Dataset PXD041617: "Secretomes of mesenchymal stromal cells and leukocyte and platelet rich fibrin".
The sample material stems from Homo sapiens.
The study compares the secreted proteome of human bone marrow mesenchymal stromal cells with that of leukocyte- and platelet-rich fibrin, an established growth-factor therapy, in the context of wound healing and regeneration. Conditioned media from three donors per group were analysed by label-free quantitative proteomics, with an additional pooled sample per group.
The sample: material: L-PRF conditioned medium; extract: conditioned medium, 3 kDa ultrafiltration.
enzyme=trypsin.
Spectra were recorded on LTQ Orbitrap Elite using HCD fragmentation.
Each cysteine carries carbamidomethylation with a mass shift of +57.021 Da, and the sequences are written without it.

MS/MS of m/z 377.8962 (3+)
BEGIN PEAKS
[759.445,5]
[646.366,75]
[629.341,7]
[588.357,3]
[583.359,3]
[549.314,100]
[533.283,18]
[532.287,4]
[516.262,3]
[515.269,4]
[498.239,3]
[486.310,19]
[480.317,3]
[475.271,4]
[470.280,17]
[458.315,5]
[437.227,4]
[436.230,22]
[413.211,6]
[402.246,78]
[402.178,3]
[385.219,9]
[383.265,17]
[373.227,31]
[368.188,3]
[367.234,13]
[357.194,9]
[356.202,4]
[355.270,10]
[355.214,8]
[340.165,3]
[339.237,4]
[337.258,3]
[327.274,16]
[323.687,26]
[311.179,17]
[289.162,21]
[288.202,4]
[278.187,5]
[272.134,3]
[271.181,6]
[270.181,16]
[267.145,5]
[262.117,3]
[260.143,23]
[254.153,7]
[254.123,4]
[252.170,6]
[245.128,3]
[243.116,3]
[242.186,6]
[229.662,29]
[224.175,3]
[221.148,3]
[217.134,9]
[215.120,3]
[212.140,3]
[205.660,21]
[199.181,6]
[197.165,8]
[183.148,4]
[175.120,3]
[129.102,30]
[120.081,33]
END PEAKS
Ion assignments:
mz,ion
175.12,y_1
224.18,b_2-H2O
242.19,b_2
288.20,y_2
323.69,y_5++
327.27,a_3
337.26,b_3-H2O
355.27,b_3
357.19,b_6-H2O++
373.23,int KLM
458.32,a_4
470.28,b_8-H2O++
486.31,b_4
629.34,y_5-NH3
646.37,y_5
Call: LKLMMNLLR 80%; alternatively LKLMMLNLR 15%
The peaks leave doubt about the order of one residue pair.